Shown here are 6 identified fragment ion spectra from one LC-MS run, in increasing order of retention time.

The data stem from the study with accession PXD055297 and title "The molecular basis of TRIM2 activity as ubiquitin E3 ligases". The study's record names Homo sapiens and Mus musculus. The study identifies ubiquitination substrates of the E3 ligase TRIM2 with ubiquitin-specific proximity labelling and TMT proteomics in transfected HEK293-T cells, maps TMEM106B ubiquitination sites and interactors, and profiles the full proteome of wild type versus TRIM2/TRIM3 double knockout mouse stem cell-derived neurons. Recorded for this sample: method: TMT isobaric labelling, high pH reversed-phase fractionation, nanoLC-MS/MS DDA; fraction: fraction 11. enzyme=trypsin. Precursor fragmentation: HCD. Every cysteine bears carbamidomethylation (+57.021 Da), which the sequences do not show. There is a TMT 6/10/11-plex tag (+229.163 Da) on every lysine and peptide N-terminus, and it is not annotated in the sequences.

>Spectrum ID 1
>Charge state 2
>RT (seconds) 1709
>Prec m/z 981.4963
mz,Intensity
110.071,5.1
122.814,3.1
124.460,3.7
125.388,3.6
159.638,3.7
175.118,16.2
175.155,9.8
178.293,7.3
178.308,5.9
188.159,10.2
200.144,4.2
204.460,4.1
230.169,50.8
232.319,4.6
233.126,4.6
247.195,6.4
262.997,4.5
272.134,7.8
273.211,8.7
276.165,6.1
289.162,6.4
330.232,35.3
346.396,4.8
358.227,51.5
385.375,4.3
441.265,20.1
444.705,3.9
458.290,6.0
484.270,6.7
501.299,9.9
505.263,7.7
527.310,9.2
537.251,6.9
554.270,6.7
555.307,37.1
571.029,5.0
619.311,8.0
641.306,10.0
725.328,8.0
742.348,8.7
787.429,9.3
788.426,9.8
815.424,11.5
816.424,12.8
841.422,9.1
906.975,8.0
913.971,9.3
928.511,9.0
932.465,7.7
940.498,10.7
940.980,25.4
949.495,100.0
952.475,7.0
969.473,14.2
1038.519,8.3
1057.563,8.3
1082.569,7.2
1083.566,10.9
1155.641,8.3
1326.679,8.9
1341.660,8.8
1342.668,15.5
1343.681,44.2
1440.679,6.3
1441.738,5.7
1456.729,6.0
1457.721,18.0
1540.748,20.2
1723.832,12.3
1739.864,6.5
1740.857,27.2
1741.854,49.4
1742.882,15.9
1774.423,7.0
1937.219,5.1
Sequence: QM[Oxidation]NPYIQVTSHQNR with an M+1 precursor
Chance of being right: 99%
Alternatives: none in contention
Calculated monoisotopic mass: 1959.9788 Da
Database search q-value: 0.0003
Protein: Ubiquitin-like modifier-activating enzyme 1 (Uba1, Q02053)
Neutral mass: 1960.978 Da (M+1 peak)
Peak identities:
175.12 → y1
289.16 → y2
554.27 → y4
641.31 → y5
742.35 → y6
841.42 → y7
969.47 → y8
1082.57 → y9
1342.67 → y11
1456.73 → y12
358.23 → b1
505.26 → b2
619.31 → b3
272.13 → y2-17
537.25 → y4-17
725.33 → y6-17
952.48 → y8-17
441.27 → b2-64
555.31 → b3-64
815.42 → b5-64
928.51 → b6-64
330.23 → a1
110.07 → imm(H)
230.17 → whole tag
816.42 → b5-64 13C
1083.57 → y9 13C
1343.68 → y11 13C
1457.72 → y12 13C

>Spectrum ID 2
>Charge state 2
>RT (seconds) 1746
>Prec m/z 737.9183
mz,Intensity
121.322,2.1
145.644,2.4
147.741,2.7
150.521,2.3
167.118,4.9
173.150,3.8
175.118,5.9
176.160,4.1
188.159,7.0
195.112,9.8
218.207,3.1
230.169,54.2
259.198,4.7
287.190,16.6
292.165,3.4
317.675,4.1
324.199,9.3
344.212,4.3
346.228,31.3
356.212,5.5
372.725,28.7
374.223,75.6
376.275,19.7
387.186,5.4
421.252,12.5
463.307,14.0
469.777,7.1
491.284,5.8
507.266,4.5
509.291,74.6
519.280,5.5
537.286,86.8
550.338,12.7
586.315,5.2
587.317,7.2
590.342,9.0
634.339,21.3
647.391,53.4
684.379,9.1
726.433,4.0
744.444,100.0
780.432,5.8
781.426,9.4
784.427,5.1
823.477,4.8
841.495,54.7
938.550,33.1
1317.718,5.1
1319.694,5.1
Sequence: GSYPPPPSSK
Chance of being right: 99%
Alternatives: none in contention
Calculated monoisotopic mass: 1473.8233 Da
Mass error: -0.9 ppm
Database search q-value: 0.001
Protein: Galactocerebrosidase (Galc, P54818)
Neutral mass: 1473.822 Da
Peak identities:
376.28 → y1
463.31 → y2
550.34 → y3
647.39 → y4
744.44 → y5
372.73 → y5^2
841.50 → y6
421.25 → y6^2
938.55 → y7
469.78 → y7^2
287.19 → b1
374.22 → b2
537.29 → b3
634.34 → b4
726.43 → y5-18
586.32 → y9-17^2
356.21 → b2-18
519.28 → b3-18
259.20 → a1
346.23 → a2
509.29 → a3
167.12 → int PP-28
195.11 → int PP
292.17 → int PPP
230.17 → whole tag

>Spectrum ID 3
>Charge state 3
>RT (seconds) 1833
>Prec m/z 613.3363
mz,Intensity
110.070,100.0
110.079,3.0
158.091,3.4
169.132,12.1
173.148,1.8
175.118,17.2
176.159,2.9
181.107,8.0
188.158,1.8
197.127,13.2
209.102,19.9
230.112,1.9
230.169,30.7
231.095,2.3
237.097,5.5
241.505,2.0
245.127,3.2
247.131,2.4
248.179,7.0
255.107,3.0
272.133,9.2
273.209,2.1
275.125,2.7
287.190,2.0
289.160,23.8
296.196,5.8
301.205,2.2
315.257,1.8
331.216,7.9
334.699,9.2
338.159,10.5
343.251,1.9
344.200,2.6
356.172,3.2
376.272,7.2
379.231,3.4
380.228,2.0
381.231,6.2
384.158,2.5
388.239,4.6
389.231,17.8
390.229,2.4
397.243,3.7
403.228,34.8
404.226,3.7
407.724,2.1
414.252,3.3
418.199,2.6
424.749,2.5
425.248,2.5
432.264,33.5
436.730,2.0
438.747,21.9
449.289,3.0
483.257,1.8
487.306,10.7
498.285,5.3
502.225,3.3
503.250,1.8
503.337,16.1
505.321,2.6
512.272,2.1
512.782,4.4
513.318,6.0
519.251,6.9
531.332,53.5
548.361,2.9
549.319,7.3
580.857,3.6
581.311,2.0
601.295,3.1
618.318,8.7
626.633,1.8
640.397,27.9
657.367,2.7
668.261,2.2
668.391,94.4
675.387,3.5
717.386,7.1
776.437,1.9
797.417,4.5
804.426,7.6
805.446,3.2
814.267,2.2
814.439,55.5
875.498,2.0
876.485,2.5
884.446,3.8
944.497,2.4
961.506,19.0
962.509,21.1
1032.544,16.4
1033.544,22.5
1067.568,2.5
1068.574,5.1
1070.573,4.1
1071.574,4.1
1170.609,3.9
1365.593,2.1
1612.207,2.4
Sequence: TTVHHAFPVVTENR with an M+1 precursor
Chance of being right: 99%
Alternatives: none in contention
Calculated monoisotopic mass: 1835.9845 Da
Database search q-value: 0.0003
Neutral mass: 1836.987 Da (M+1 peak)
Peak identities:
175.12 → y1
289.16 → y2
418.20 → y3
519.25 → y4
618.32 → y5
717.39 → y6
814.44 → y7
407.72 → y7^2
961.51 → y8
1032.54 → y9
331.22 → b1
432.26 → b2
531.33 → b3
668.39 → b4
334.70 → b4^2
805.45 → b5
403.23 → b5^2
876.49 → b6
438.75 → b6^2
158.09 → y1-17
272.13 → y2-17
502.23 → y4-17
601.30 → y5-17
797.42 → y7-17
414.25 → b2-18
513.32 → b3-18
503.34 → a3
640.40 → a4
169.13 → int PV-28
181.11 → int HA-28
197.13 → int PV
209.10 → int HA
231.10 → int TE
245.13 → int FP
247.13 → int HH-28
275.13 → int HH
296.20 → int PVV
356.17 → int HAF
397.24 → int PVVT
110.07 → imm(H)
230.17 → whole tag
962.51 → y8 13C
1033.54 → y9 13C

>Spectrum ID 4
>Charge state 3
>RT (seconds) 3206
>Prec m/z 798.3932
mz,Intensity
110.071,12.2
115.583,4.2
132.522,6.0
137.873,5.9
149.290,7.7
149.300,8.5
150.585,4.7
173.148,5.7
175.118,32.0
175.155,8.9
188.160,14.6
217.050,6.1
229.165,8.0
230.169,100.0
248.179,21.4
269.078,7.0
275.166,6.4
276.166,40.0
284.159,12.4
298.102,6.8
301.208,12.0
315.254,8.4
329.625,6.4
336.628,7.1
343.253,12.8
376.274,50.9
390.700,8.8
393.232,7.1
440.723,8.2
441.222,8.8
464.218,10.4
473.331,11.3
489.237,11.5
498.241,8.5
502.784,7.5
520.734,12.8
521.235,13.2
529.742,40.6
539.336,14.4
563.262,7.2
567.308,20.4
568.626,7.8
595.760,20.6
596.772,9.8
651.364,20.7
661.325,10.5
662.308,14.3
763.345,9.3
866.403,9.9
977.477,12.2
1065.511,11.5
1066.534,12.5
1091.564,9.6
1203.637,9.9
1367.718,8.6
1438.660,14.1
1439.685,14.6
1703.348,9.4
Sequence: AEHM[Oxidation]ETNMLILTTPSSDTR with an M+1 precursor
Chance of being right: 90%
Alternatives: AEHMETNM[Oxidation]LILTTPSSDTR with an M+1 precursor, probability 5%
The peaks do not settle the modification site.
Calculated monoisotopic mass: 2391.1613 Da
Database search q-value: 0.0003
Neutral mass: 2392.158 Da (M+1 peak)
Peak identities (best match):
175.12 → y1
276.17 → y2
662.31 → y6
763.35 → y7
977.48 → y9
1203.64 → y11
301.21 → b1
567.31 → b3
284.16 → b3^2
529.74 → b7^2
520.73 → b7-18^2
521.24 → b7-17^2
110.07 → imm(H)
230.17 → whole tag

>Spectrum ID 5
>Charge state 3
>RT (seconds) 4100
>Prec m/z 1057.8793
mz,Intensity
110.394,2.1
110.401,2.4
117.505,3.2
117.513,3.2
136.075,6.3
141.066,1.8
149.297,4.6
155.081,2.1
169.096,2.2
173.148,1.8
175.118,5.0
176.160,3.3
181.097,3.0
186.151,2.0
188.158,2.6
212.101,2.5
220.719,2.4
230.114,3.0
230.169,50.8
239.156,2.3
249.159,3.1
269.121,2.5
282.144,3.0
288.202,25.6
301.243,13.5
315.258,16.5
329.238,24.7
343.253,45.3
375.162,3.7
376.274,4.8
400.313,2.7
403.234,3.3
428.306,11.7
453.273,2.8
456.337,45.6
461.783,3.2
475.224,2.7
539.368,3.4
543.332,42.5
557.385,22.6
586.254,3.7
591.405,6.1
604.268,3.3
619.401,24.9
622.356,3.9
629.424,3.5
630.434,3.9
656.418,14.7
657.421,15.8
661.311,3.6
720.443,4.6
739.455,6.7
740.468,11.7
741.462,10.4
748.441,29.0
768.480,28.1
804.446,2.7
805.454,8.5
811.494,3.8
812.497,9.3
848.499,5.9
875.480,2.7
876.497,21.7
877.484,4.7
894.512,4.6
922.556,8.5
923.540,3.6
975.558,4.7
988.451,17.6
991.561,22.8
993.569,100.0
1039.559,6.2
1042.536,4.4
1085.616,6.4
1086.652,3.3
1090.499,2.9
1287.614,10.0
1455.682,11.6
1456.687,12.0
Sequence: LLTPNPGYGTQVGTSPAPTTPTEEEDLR with an M+1 precursor
Chance of being right: 90%
Alternatives: none in contention
Calculated monoisotopic mass: 3169.5982 Da
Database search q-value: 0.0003
Protein: Mucolipin-1 (Mcoln1, Q99J21)
Neutral mass: 3170.616 Da (M+1 peak)
Peak identities:
175.12 → y1
288.20 → y2
403.23 → y3
661.31 → y5
988.45 → y8
1287.61 → y11
1455.68 → y13
343.25 → b1
456.34 → b2
557.39 → b3
768.48 → b5
922.56 → b7
1085.62 → b8
539.37 → b3-18
848.50 → b6-17
315.26 → a1
604.27 → int PGYGTQ
136.08 → imm(Y)
230.17 → whole tag
1456.69 → y13 13C

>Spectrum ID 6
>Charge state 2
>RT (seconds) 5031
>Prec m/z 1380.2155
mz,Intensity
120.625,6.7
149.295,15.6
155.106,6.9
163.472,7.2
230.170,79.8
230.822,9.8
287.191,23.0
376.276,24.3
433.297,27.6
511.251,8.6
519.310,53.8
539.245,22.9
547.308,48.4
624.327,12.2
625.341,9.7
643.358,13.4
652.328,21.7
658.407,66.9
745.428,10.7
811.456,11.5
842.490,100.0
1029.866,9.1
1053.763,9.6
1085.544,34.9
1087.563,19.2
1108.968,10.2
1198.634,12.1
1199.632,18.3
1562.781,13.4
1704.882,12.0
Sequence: GPYPPSQEIPMEVFDPSPQGK with an M+1 precursor
Chance of being right: 90%
Alternatives: none in contention
Calculated monoisotopic mass: 2757.4089 Da
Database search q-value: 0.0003
Neutral mass: 2758.416 Da (M+1 peak)
Peak identities:
376.28 → y1
433.30 → y2
658.41 → y4
842.49 → y6
287.19 → b1
547.31 → b3
1085.54 → b8
1198.63 → b9
1087.56 → y8-17
519.31 → a3
539.25 → int PPSQE
652.33 → int PPSQEI
230.17 → whole tag
1199.63 → b9 13C